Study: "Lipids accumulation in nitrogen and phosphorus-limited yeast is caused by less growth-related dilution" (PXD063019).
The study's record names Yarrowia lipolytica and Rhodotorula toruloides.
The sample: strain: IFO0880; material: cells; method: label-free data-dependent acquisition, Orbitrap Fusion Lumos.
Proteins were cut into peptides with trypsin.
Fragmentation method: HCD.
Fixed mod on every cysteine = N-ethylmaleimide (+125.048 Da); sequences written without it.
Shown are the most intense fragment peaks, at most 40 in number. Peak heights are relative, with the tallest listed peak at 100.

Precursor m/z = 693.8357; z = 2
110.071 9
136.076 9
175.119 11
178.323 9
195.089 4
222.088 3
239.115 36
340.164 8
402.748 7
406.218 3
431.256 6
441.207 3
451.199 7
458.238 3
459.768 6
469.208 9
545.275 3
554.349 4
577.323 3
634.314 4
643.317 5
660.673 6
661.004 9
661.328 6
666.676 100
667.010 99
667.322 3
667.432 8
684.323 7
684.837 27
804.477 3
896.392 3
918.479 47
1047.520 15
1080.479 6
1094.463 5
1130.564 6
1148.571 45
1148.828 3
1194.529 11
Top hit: THTEPYLSPADR (prob. 0.99)
Modifications: none; Molecular formula: C60H91N17O21; Calculated mass: 1385.6575 Da; Mass error: -0.5 ppm; Bond coverage: 7 of 11; Precursor neutral mass: 1385.657 Da; Peptide ends: one end was not made by the enzyme; Order taken from the database: P5-L7, P9-D11
Fragment matches: 918.479 (y8), 1148.571 (y10), 239.115 (b2), 684.837 (prec-H2O++), 1047.520 (y9), 175.119 (y1), 469.208 (b4), 136.076 (imm. Y), 110.071 (imm. H), 340.164 (b3), 451.199 (b4-H2O), 1130.564 (y10-H2O), 643.317 (y11++), 634.314 (y11-H2O++), 441.207 (y4-NH3), 458.238 (y4), 545.275 (y5)